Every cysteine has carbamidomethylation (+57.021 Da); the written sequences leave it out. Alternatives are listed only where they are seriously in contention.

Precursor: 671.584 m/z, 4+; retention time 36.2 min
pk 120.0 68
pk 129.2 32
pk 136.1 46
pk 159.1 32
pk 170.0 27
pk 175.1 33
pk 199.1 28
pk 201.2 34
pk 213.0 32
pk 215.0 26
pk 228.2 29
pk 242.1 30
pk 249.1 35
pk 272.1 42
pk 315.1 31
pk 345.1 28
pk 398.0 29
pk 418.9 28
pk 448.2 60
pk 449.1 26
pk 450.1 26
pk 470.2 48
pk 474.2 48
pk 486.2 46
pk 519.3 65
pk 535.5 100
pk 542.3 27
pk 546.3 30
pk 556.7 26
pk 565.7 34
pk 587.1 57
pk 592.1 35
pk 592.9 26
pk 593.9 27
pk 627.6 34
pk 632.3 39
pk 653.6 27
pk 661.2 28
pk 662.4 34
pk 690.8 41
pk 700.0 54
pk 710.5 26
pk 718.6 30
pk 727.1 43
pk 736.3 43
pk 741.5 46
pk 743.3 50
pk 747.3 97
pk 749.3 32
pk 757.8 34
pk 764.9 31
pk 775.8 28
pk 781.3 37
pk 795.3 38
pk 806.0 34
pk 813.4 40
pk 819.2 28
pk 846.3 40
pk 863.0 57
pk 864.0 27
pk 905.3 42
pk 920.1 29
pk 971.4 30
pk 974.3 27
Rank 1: KSDHSDDDAVIQSVLNLVDLAGSER
ID confidence: 0.99
Other contenders: none close
Mods: none | Monoisotopic mass: 2682.3097 Da | Backbone bonds with an ion: 11 of 24 | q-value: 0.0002
Peak assignments: {"y1": 175.1, "y4": 448.2, "y5": 519.3, "y6": 632.3, "y7": 747.3, "y8": 846.3, "y11²⁺": 593.9, "b9": 971.4, "b9²⁺": 486.2, "b13²⁺": 700.0, "b14²⁺": 749.3, "b15²⁺": 806.0, "b16²⁺": 863.0, "b2-NH3": 199.1}

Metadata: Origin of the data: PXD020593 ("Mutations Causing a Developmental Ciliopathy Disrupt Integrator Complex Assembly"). The study's record names Drosophila melanogaster and Homo sapiens. The sample: strain: S2. The digestion used trypsin. Instrument for these spectra: Orbitrap Fusion. Fragment tolerance: 0.5 m/z.